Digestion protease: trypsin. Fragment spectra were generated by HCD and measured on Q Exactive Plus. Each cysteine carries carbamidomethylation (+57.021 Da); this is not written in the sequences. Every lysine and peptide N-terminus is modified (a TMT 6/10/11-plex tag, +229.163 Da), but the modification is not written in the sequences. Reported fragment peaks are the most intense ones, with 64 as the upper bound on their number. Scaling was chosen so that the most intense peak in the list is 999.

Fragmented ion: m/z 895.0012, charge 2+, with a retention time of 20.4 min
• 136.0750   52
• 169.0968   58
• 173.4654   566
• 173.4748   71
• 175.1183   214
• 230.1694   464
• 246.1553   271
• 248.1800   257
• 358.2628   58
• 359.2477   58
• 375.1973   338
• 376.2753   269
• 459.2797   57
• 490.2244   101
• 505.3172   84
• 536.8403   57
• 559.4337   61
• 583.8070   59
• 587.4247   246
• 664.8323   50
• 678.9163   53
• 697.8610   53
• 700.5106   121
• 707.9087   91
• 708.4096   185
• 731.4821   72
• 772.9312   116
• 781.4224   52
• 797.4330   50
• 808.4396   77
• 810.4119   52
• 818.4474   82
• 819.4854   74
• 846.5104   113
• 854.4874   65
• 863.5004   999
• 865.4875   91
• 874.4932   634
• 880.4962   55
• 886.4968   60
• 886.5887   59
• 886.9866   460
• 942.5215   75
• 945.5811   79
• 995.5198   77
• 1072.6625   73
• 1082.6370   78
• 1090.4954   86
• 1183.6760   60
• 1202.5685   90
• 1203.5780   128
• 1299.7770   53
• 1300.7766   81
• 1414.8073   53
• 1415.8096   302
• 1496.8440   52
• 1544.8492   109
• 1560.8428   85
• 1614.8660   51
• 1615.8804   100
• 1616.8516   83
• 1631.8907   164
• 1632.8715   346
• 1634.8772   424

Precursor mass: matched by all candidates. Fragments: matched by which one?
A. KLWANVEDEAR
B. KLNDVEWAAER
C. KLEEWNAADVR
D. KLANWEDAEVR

Answer A: KLWANVEDEAR. Matching b and y ions: 11 for A, 8 for B, 5 for C and 5 for D.

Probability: 99%
Fragment annotation:
ion	m/z
y(1) +R	175.1183
y(2) +A	246.1553
y(3) +E	375.1973
y(4) +D	490.2244
y(10)	1202.5685
b(1) +K	587.4247
b(2) +L	700.5106
b(3) +W	886.5887
b(7)	1299.7770
b(8) +D	1414.8073
b(8)++	707.9087
a(1)	559.4337
tag ion	230.1694
y(10) isotope	1203.5780
b(7) isotope	1300.7766